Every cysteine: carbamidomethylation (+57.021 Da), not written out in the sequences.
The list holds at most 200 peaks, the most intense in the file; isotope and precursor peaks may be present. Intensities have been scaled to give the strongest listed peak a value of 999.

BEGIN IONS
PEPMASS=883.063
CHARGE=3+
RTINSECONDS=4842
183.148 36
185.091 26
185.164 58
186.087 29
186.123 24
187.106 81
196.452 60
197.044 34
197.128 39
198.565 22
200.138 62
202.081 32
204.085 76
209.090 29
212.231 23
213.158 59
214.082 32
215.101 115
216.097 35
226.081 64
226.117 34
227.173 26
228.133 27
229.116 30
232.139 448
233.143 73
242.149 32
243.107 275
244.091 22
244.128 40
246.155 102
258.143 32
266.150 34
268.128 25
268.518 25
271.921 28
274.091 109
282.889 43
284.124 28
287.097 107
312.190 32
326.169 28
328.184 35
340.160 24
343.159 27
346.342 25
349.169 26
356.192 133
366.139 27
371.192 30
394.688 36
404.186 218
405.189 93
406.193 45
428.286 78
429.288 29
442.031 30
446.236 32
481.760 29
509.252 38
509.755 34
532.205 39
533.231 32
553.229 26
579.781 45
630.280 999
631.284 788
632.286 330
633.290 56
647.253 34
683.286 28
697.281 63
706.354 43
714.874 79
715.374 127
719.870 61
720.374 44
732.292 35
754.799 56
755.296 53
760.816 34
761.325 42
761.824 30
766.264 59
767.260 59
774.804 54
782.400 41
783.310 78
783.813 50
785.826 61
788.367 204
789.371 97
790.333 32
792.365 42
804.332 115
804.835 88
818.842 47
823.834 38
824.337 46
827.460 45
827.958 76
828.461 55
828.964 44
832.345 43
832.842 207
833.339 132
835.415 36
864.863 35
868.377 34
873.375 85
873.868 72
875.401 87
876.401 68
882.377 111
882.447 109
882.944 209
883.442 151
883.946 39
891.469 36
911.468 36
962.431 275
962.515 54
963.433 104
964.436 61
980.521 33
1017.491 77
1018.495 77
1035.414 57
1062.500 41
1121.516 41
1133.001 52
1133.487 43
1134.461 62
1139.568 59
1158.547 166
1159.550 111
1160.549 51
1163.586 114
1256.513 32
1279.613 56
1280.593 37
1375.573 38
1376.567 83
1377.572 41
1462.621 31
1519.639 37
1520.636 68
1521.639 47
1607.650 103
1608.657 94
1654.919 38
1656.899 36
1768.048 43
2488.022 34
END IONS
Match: NQLPTSMDQDGSTNPVSSPMAQDAR 90%
Modifications: none
Calculated mass: 2646.1650 Da
Matched intensity: 17%
Bonds covered: 8 of 24
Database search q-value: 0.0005
From protein: Yes1 associated transcriptional regulator (YAP1, A0A671XZ87)
Position in protein: 297-321
Organism: Sparus aurata
Observed mass: 2646.167 Da
Interpreted peaks: b2-NH3 (226.081) | b2 (243.107) | y2 (246.155) | b3 (356.192) | y7++ (394.688) | y11++ (579.781) | y7 (788.367) | y7 13C (789.371) | y8 (875.401) | y8 13C (876.401) | y9 (962.431) | y9 13C (963.433) | y9 13C2 (964.436) | y11 (1158.547) | y11 13C (1159.550) | y11 13C2 (1160.549) | b12-H2O (1256.513) | b13 (1375.573)

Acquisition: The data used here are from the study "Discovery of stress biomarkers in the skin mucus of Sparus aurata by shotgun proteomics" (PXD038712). organism=Sparus aurata. Digestion: trypsin. Run on Q Exactive.